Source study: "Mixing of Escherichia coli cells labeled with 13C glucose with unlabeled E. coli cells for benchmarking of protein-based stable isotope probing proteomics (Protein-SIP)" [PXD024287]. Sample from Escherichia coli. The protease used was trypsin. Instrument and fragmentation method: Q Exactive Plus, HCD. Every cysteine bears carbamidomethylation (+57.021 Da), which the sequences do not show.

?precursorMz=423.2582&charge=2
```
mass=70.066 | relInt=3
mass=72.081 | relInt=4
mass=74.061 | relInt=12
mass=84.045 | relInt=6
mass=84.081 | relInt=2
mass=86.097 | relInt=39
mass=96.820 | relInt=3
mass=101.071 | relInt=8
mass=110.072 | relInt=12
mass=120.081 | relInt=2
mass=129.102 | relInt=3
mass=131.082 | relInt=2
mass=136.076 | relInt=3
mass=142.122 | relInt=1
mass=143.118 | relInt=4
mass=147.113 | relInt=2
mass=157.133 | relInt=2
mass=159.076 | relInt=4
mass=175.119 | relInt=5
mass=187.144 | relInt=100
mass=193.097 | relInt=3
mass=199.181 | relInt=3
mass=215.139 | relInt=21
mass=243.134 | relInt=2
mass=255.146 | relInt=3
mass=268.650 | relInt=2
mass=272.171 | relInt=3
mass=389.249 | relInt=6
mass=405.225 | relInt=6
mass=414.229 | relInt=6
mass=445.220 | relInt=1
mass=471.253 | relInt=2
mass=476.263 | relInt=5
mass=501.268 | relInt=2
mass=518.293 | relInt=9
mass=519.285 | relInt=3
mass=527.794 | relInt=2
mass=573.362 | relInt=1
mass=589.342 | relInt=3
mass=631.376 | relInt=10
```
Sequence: TLLELTR, probability 95%
Mods: none
Chemical formula: C37H68N10O12
Error: +0.0 ppm
Backbone bonds with an ion: 4 of 6
Protein's organism: Escherichia coli
Precursor neutral mass: 844.502 Da
Order not fixed by the main ion series: T1-L2, L5-T6
Explained peaks:
y(1) 175.12
y(3) 389.25
y(4) 518.29
y(5) 631.38
b(2) 215.14
y(4)-NH3 501.27
a(1) 74.06
a(2) 187.14
int. LE 243.13
imm E-H2O 84.05
imm L/I 86.10